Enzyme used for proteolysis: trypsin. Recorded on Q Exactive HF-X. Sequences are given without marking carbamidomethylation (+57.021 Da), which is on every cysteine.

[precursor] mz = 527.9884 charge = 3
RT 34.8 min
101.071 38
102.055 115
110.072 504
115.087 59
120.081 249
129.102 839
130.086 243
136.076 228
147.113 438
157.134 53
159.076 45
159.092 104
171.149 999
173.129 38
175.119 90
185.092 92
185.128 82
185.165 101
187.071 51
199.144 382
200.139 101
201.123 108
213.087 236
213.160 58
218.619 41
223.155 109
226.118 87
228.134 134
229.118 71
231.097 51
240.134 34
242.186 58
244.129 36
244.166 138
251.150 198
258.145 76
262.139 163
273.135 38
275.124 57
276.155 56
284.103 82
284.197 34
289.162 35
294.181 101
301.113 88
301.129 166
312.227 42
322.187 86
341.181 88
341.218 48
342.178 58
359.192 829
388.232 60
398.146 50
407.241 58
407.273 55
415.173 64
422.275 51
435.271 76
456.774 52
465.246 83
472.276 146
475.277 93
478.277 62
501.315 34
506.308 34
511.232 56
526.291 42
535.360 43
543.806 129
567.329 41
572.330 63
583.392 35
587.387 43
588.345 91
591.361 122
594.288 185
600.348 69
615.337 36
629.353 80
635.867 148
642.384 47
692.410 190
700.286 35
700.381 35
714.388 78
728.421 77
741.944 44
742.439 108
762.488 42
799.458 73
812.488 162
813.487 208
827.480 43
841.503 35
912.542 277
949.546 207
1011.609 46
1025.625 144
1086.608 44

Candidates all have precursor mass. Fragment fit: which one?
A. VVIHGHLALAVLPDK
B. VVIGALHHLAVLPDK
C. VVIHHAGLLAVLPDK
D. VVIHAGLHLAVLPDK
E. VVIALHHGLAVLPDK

VVIALHHGLAVLPDK (E).

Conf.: high, 99%
Peak labels:
- y1, 147.113
- y2, 262.139
- y3, 359.192
- y4, 472.276
- y6, 642.384
- y8, 812.488
- y9, 949.546
- y9²⁺, 475.277
- y10, 1086.608
- y10²⁺, 543.806
- y11²⁺, 600.348
- y12²⁺, 635.867
- y13²⁺, 692.410
- y14²⁺, 741.944
- b2, 199.144
- b3, 312.227
- b10, 1011.609
- b10²⁺, 506.308
- y1-H2O, 129.102
- y1-NH3, 130.086
- y2-H2O, 244.129
- y3-H2O, 341.181
- a2, 171.149
- int. IA-CO, 157.134
- int. PD-CO, 185.092
- int. IA, 185.128
- int. VI-CO, 185.165
- int. PD, 213.087
- int. VI, 213.160
- int. LH-CO, 223.155
- int. LH, 251.150
- int. HH, 275.124
- int. VIA, 284.197
- int. ALH, 322.187
- int. GLAV, 341.218
- int. IALH, 435.271
- H immonium, 110.072